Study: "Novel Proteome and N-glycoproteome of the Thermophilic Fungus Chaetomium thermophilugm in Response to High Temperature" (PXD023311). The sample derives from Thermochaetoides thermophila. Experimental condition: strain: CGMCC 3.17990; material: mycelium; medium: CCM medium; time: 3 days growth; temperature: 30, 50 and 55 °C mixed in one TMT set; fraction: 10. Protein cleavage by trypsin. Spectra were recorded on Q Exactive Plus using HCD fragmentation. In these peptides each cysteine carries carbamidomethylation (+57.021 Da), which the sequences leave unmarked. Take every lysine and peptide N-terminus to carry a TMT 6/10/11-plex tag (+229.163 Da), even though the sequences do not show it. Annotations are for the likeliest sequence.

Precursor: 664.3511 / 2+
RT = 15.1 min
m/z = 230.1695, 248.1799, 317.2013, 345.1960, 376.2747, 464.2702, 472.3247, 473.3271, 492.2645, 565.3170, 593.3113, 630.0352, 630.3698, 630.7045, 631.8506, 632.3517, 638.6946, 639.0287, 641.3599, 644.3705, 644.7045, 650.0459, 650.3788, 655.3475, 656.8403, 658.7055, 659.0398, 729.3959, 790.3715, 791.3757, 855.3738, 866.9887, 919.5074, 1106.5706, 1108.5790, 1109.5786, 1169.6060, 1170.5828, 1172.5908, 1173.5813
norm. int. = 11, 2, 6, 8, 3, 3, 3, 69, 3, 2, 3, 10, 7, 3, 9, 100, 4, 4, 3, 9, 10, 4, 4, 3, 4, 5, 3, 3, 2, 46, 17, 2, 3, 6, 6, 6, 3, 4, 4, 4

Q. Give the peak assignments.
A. y1 376.27, y2 473.33, b1 345.20, b2 492.26, b3 593.31, b5 855.37, y6-CH4SO 919.51, b5-CH4SO 791.38, a1 317.20, a2 464.27, a3 565.32, precursor-CH4SO^2 632.35, precursor-H2O^2 655.35, whole tag 230.17

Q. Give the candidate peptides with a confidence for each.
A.
- DFTM(+15.99)DPK - 0.99